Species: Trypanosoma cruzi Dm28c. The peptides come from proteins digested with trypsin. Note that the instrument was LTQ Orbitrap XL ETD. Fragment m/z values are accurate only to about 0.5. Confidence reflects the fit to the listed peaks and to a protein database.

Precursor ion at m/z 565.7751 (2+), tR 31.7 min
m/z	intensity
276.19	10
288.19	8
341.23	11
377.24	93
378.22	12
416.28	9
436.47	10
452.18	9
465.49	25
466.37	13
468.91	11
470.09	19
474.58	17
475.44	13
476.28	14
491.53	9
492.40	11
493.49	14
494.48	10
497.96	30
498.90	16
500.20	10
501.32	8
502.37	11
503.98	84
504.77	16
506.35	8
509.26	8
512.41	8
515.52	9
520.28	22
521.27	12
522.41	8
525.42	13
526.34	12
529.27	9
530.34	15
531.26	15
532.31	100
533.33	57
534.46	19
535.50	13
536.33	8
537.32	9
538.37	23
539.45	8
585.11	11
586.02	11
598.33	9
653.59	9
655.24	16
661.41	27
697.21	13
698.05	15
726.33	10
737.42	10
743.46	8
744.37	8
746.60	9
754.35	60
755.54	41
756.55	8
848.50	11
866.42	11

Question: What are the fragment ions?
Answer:
  276.19 y2
  377.24 y3
  476.28 y4
  533.33 y5
  661.41 y6
  341.23 b4
  598.33 b6
  655.24 b7
  754.35 b8
  452.18 b5-H2O
  378.22 y3 iso1
  534.46 y5 iso1

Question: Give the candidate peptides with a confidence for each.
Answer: [Gln->pyro-Glu]-QATGEQGVTTR
Chance of being right: 99%

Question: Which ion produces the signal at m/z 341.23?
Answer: m/z 341.23 is b4: the first 4 residues (QATG), charge 1+.

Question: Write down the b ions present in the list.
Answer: b4, b6, b7 and b8.

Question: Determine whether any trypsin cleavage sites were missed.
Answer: None.

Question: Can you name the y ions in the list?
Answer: y2, y3, y4, y5 and y6.